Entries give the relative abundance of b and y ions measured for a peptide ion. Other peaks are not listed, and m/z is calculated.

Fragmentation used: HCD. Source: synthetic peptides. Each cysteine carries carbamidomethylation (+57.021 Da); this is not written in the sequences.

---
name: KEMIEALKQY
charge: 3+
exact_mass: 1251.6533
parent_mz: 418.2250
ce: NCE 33
peak_list:
  - [104.051, 9, "M immonium"]
  - [182.081, 78, "y1"]
  - [258.145, 48, "b2"]
  - [276.163, 7, "y4++"]
  - [310.140, 30, "y2"]
  - [389.185, 100, "b3"]
  - [438.235, 70, "y3"]
  - [502.269, 80, "b4"]
  - [551.319, 23, "y4"]
  - [622.356, 28, "y5"]
  - [631.312, 33, "b5"]
  - [702.349, 18, "b6"]
  - [815.433, 14, "b7"]

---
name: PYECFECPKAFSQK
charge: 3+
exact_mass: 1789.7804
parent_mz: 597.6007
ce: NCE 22
peak_list:
  - [147.113, 14, "y1"]
  - [261.123, 40, "b2"]
  - [275.171, 1, "y2"]
  - [362.203, 4, "y3"]
  - [390.166, 16, "b3"]
  - [403.232, 8, "y7++"]
  - [483.247, 13, "y8++"]
  - [509.272, 2, "y4"]
  - [547.769, 3, "y9++"]
  - [550.197, 6, "b4"]
  - [606.247, 1, "b9++"]
  - [621.303, 12, "y10++"]
  - [641.765, 2, "b10++"]
  - [697.265, 3, "b5"]
  - [701.318, 36, "y11++"]
  - [758.815, 2, "b12++"]
  - [765.839, 100, "y12++"]
  - [805.457, 8, "y7"]
  - [822.845, 4, "b13++"]
  - [826.308, 7, "b6"]
  - [847.371, 55, "y13++"]
  - [965.487, 3, "y8"]
  - [986.338, 4, "b7"]
  - [1094.530, 1, "y9"]

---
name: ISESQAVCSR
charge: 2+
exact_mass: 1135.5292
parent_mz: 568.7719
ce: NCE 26
peak_list:
  - [175.119, 29, "y1"]
  - [201.123, 77, "b2"]
  - [330.166, 19, "b3"]
  - [417.198, 30, "b4"]
  - [422.182, 82, "y3"]
  - [512.230, 25, "y9++"]
  - [521.250, 79, "y4"]
  - [592.287, 100, "y5"]
  - [616.294, 29, "b6"]
  - [720.346, 64, "y6"]
  - [807.378, 89, "y7"]
  - [936.420, 65, "y8"]
  - [1023.452, 72, "y9"]

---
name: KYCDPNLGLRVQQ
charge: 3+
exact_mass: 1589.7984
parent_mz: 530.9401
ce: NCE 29
peak_list:
  - [147.076, 63, "y1"]
  - [275.135, 3, "y2"]
  - [292.166, 4, "b2"]
  - [322.198, 1, "y5++"]
  - [332.642, 3, "b5++"]
  - [350.709, 3, "y6++"]
  - [389.663, 6, "b6++"]
  - [407.251, 5, "y7++"]
  - [446.205, 6, "b7++"]
  - [452.196, 8, "b3"]
  - [512.799, 7, "y9++"]
  - [567.223, 49, "b4"]
  - [609.308, 9, "b10++"]
  - [643.389, 21, "y5"]
  - [650.327, 9, "y11++"]
  - [658.843, 9, "b11++"]
  - [664.276, 6, "b5"]
  - [700.410, 100, "y6"]
  - [722.872, 21, "b12++"]
  - [778.319, 75, "b6"]
  - [813.494, 15, "y7"]
  - [891.403, 2, "b7"]
  - [948.424, 4, "b8"]

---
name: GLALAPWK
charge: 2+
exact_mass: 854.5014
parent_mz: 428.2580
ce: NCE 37
peak_list:
  - [147.113, 16, "y1"]
  - [171.113, 53, "b2"]
  - [242.150, 22, "b3"]
  - [333.192, 37, "y2"]
  - [430.245, 100, "y3"]
  - [501.282, 30, "y4"]
  - [614.366, 8, "y5"]
  - [685.403, 14, "y6"]

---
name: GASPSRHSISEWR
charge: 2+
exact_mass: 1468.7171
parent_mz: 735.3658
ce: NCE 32
peak_list:
  - [175.119, 32, "y1"]
  - [361.198, 100, "y2"]
  - [555.270, 10, "b11++"]
  - [556.284, 12, "b6"]
  - [577.273, 6, "y4"]
  - [627.821, 5, "y10++"]
  - [671.337, 8, "y11++"]
  - [777.389, 12, "y6"]
  - [893.459, 7, "b9"]
  - [914.448, 27, "y7"]
  - [1109.533, 58, "b11"]
  - [1295.613, 10, "b12"]

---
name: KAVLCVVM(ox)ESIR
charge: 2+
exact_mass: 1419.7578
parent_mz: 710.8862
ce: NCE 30
peak_list:
  - [175.119, 14, "y1"]
  - [200.139, 16, "b2"]
  - [299.208, 37, "b3"]
  - [375.235, 14, "y3"]
  - [412.292, 38, "b4"]
  - [504.278, 7, "y4"]
  - [561.786, 4, "y9++"]
  - [572.323, 17, "b5"]
  - [611.320, 4, "y10++"]
  - [651.313, 20, "y5"]
  - [671.391, 6, "b6"]
  - [750.381, 42, "y6"]
  - [770.459, 14, "b7"]
  - [849.450, 36, "y7"]
  - [1009.481, 100, "y8"]
  - [1122.565, 70, "y9"]
  - [1221.633, 35, "y10"]
  - [1292.670, 27, "y11"]